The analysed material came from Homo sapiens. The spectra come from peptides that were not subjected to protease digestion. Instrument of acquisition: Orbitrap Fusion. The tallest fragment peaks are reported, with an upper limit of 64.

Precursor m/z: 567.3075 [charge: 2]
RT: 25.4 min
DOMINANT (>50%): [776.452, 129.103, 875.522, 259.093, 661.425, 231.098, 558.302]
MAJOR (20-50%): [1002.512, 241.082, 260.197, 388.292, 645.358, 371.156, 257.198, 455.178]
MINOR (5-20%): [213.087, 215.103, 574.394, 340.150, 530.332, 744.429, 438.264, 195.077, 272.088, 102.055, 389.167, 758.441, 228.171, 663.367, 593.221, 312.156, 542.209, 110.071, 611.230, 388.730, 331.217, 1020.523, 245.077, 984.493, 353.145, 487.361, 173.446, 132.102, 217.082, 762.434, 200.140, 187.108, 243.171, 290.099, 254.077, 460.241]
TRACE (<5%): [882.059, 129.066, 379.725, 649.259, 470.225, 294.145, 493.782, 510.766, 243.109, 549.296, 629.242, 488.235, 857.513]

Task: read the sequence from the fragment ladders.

The neutral mass calculated from the precursor m/z 567.3075 and charge 2+ is 1132.600 Da.

The y series is read from the C-terminus and starts from water plus a proton (19.018):
y1 132.102: +113.084 = L/I
y2 260.197: +128.095 = K
y3 388.292: +128.095 = K
y4 487.361: +99.069 = V
y5 574.394: +87.033 = S
y6 661.425: +87.031 = S
y7 776.452: +115.027 = D
y8 875.522: +99.070 = V
MH+ exceeds the last y ion by 258.09, corresponding to a gap consistent with E + E

b ions, from the N-terminus, starting at a proton (1.007):
b2 259.093: +258.086 = a gap consistent with E + E
b? 1002.512: +743.419 = a gap, left open
MH+ - H2O - last b ion: 113.09 = L/I

These steps get as far as <258.086>VDSSVKKL, leaving the gaps open. Read L as L or I.

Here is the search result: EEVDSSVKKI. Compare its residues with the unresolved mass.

258.086 Da is EE, whose residues add up to 258.085.
The peptide's calculated mass is 1132.598 Da.

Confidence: 99%
Peaks accounted for:
102.06: a1
132.10: y1
187.11: internal SV
215.10: internal VD
228.17: internal VK
231.10: a2
241.08: b2-H2O
243.17: y2-NH3
257.20: internal KK
259.09: b2
260.20: y2
272.09: internal DSS-H2O
290.10: internal DSS
331.22: y6²⁺
340.15: b3-H2O
379.73: y7-H2O²⁺
388.29: y3
388.73: y7²⁺
389.17: internal VDSS
438.26: y8²⁺
455.18: b4-H2O
487.36: y4
493.78: y9-H2O²⁺
542.21: b5-H2O
558.30: precursor-H2O²⁺
574.39: y5
629.24: b6-H2O
661.43: y6
758.44: y7-H2O
776.45: y7
857.51: y8-H2O
875.52: y8
984.49: b9-H2O
1002.51: b9